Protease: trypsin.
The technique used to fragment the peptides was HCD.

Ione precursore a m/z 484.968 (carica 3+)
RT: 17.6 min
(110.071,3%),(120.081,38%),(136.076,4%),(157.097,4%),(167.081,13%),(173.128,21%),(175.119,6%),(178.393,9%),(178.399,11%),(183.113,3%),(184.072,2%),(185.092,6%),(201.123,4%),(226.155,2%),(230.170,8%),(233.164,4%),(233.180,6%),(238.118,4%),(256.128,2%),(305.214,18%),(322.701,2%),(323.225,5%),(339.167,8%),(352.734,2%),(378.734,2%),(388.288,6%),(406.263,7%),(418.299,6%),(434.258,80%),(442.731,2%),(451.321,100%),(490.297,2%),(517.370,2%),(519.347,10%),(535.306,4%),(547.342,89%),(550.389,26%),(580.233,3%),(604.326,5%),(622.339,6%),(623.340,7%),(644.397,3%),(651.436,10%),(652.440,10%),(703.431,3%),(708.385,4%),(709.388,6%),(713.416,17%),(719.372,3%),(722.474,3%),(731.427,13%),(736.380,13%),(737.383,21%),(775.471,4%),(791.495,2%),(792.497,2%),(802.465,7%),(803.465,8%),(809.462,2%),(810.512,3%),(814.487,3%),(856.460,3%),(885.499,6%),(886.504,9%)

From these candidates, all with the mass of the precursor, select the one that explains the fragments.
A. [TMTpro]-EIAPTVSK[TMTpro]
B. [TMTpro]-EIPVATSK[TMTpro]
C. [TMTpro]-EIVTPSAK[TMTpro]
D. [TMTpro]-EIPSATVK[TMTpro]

Best fit: D
The b and y ion matches total 3 for A, 5 for B, 3 for C and 9 for D.

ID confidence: 0.99
Peak assignments: {"int(PS-CO)": 157.097, "int(PS-H2O)": 167.081, "int(TV-CO)": 173.128, "int(TV-H2O)": 183.113, "int(PS)": 185.092, "int(TV)": 201.123, "int(PSA-H2O)": 238.118, "int(PSA)": 256.128, "whole tag": 305.214, "y4-H2O^2": 352.734, "a1": 406.263, "b1": 434.258, "y1": 451.321, "a2": 519.347, "b2": 547.342, "y2": 550.389, "b3": 644.397, "y3": 651.436, "a4": 703.431, "b4-H2O": 713.416, "y4": 722.474, "b4": 731.427, "y5-H2O": 791.495, "b5": 802.465, "b6-H2O": 885.499}